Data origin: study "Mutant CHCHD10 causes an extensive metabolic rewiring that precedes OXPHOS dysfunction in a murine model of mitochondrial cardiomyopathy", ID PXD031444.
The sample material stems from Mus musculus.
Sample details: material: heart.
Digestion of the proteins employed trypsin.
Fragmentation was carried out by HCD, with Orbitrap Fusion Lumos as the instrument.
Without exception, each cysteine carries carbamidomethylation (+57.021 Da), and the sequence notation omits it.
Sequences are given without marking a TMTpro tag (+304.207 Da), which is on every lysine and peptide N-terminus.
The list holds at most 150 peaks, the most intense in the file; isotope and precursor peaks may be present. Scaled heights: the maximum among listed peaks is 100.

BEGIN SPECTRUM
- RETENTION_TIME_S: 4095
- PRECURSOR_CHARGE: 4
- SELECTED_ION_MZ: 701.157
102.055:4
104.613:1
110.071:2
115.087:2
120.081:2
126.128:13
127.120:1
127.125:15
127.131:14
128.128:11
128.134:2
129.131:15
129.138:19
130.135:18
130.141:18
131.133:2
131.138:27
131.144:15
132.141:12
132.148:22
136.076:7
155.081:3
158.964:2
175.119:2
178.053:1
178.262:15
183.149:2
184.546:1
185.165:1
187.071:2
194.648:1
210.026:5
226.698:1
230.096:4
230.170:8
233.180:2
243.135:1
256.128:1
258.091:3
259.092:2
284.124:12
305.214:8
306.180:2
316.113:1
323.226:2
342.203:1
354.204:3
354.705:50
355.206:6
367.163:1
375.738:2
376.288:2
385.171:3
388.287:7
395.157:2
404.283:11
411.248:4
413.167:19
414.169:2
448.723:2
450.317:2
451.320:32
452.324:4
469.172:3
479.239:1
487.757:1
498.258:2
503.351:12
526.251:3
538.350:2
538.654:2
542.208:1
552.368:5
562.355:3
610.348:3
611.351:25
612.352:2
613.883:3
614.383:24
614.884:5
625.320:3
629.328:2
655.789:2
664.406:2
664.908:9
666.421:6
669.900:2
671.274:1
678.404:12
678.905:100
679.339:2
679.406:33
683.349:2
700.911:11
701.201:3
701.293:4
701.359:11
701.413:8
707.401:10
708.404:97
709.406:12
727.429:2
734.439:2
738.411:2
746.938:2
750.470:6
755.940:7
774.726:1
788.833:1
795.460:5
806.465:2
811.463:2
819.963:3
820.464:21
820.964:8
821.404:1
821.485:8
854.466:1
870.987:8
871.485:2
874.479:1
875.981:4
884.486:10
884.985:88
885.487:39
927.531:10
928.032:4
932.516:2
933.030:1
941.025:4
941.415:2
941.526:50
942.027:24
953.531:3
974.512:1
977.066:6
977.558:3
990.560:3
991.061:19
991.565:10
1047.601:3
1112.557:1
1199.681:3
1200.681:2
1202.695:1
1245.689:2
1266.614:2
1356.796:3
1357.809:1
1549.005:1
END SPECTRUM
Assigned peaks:
678.905 b6++
708.404 y3
884.985 b10++
354.705 y3++
941.526 b11++
885.487 b10++ isotope
679.406 b6++ isotope
451.320 y1
131.138 tag reporter
611.351 y2
942.027 b11++ isotope
614.383 b5++
132.148 tag reporter
820.464 b9++
413.167 internal-EPGE
991.061 b12++
129.138 tag reporter
130.141 tag reporter
130.135 tag reporter
129.131 tag reporter
127.125 tag reporter
131.144 tag reporter
127.131 tag reporter
126.128 tag reporter
709.406 y3 isotope
503.351 b2
284.124 internal-EPG
132.141 tag reporter
128.128 tag reporter
404.283 b1
991.565 b12++ isotope
820.964 b9++ isotope
821.485 y4
305.214 intact tag
755.940 b8++
136.076 imm(Y)
666.421 b3
355.206 y3++ isotope
795.460 b4
614.884 b5++ isotope
411.248 y4++
875.981 b10-H2O++
452.324 y1 isotope
102.055 imm(E)
230.096 internal-PC-CO
258.091 internal-PC
1356.796 b6
1047.601 b13++
526.251 internal-PGEEL
562.355 internal-EK
155.081 internal-PG
625.320 internal-PGEELV
669.900 b6-H2O++
612.352 y2 isotope
376.288 a1
187.071 internal-GE
414.169 internal-EPGE isotope
128.134 tag reporter
932.516 b11-H2O++
259.092 internal-EE
131.133 tag reporter
746.938 b8-H2O++
727.429 b7++
811.463 b9-H2O++
306.180 y2++
316.113 internal-GEE
1357.809 b6 isotope
127.120 tag reporter
243.135 internal-EL
342.203 internal-ELV
Peptide: VVYEKEPGEELVIPCK, probability 99%
Modifications: only the fixed ones
Theoretical neutral mass: 2800.5866 Da
Share of listed intensity explained: 79%
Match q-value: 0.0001
Protein match: Interleukin-1 receptor accessory protein (Il1rap, Q61730)
Residues: 252-267
Protein's organism: Mus musculus
Neutral mass: 2800.599 Da